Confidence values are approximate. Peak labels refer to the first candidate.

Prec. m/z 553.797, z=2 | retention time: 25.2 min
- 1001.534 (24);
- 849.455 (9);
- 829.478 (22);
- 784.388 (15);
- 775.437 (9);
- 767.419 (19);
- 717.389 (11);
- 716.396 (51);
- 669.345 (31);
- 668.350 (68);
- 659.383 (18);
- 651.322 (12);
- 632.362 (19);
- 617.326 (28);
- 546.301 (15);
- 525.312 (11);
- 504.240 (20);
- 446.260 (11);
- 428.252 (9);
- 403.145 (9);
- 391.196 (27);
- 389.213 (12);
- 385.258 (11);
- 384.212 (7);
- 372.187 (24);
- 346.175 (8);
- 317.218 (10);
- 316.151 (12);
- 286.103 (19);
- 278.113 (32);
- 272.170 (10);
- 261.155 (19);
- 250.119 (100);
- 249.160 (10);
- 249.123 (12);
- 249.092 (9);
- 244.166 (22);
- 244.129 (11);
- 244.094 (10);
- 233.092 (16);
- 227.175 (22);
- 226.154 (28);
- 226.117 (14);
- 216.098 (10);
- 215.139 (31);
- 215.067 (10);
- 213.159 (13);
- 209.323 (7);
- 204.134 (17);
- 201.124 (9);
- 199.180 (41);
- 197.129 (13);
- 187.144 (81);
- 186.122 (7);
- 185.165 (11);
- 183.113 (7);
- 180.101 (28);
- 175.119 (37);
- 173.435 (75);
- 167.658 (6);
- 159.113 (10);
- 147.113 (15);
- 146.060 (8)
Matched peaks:
250.119: a2
716.396: y6
278.113: b2
617.326: y5
391.196: b3
372.187: y3-NH3
829.478: y7
504.240: y4
261.155: y2
147.113: y1
389.213: y3
244.129: y2-NH3
Sequence: NYIVLDQNK (high)
Modifications: none | Chemical formula: C49H79N13O16 | Share of listed intensity explained: 28% | Backbone bonds with an ion: 7 of 8 | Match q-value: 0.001 | Protein's organism: Clostridioides difficile | Measured neutral mass: 1105.579 Da

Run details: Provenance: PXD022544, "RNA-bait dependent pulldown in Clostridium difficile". The biological source of the sample is Clostridioides difficile 630. Conditions of this sample: strain: 630; material: cell lysate; extract: RNA-bait pull-down eluate (streptavidin beads). The enzyme used for digestion was trypsin. How were the spectra acquired? On Orbitrap Fusion, using HCD.